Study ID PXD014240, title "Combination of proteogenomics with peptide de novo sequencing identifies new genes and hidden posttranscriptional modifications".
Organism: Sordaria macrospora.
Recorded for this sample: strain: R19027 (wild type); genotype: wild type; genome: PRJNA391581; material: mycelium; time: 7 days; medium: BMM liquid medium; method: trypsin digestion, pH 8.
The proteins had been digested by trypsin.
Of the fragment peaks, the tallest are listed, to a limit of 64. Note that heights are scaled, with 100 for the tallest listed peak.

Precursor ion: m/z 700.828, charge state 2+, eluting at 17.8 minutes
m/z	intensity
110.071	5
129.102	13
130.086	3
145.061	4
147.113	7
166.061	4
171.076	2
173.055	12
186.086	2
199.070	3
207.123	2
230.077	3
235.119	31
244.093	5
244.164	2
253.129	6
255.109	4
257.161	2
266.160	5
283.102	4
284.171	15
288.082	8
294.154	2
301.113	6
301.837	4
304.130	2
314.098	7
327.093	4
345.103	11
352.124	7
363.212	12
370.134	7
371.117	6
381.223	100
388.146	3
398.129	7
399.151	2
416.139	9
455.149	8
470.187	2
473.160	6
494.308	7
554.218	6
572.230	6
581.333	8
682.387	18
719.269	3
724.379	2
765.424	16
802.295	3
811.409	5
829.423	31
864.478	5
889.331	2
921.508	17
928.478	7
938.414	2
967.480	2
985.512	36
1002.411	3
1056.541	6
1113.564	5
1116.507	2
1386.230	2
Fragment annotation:
147.113: y1
284.171: y2
381.223: y3
494.308: y4
581.333: y5
682.387: y6
829.423: y7
985.512: y9
1056.541: y10
1113.564: y11
173.055: b2
288.082: b3
345.103: b4
416.139: b5
473.160: b6
572.230: b7
719.269: b8
129.102: y1-H2O
130.086: y1-NH3
266.160: y2-H2O
363.212: y3-H2O
765.424: y7-CH4SO
811.409: y7-H2O
921.508: y9-CH4SO
327.093: b4-H2O
398.129: b5-H2O
455.149: b6-H2O
554.218: b7-H2O
802.295: b9-H2O
889.331: b10-H2O
1002.411: b11-H2O
145.061: a2
388.146: a5
186.086: int(GAG)
207.123: int(PH-CO)
230.077: int(GDG)
235.119: int(PH)
244.093: int(DGA)
301.113: int(GDGA)
304.130: int(GVM[+15.9949])
110.071: Imm-H
Sequence: DGDGAGVM[+15.9949]TSIPHK 99%
Share of listed intensity explained: 84%
Cleavages seen: 12 of 13
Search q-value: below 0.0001
Taxon: Sordaria macrospora
Precursor neutral mass: 1399.641 Da